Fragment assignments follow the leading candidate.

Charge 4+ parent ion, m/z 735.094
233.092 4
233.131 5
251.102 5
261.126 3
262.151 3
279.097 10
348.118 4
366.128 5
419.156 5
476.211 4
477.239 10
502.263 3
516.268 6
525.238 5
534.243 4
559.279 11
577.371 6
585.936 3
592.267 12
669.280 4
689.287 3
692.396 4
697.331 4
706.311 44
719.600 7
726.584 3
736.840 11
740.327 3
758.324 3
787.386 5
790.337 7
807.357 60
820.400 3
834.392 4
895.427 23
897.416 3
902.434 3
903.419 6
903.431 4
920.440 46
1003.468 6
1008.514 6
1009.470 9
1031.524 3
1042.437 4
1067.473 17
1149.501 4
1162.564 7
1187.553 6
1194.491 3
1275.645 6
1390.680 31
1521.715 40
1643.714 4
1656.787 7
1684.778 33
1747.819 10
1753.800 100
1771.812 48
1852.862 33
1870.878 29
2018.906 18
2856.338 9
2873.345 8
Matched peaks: 262.151: y2; 477.239: y4; 592.267: y5; 706.311: y6; 807.357: y7; 920.440: y8; 1067.473: y9; 534.243: y9++; 1031.524: b9; 516.268: b9++; 1162.564: b10; 1275.645: b11; 1390.680: b12; 1521.715: b13; 1684.778: b14; 1771.812: b15; 1870.878: b16; 689.287: y6-NH3; 790.337: y7-NH3; 902.434: y8-H2O; 903.419: y8-NH3; 525.238: y9-H2O++; 1042.437: y18-NH3++; 1753.800: b15-H2O; 1852.862: b16-H2O; 1656.787: a14; 233.092: internal YS-H2O; 233.131: internal M[+15.9949]L-CO; 251.102: internal YS; 261.126: internal M[+15.9949]L
Sequence: KLHDELTGHMLDMYSVM[+15.9949]LTNDNTSR
ID confidence: high
Modified residues: oxidation on M17
Molecular formula: C122H197N35O43S3
Cleavages seen: 14 of 24
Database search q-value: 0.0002
Neutral mass: 2936.347 Da

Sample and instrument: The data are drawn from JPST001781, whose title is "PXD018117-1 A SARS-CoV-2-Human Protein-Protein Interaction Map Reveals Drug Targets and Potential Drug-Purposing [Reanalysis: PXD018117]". Affinity-purification mass spectrometry was used to map physical interactions between 26 SARS-CoV-2 proteins, used as baits, and human host proteins in cultured human cells, to find druggable host factors. The digesting enzyme was trypsin. The mass spectrometer was Q Exactive Plus.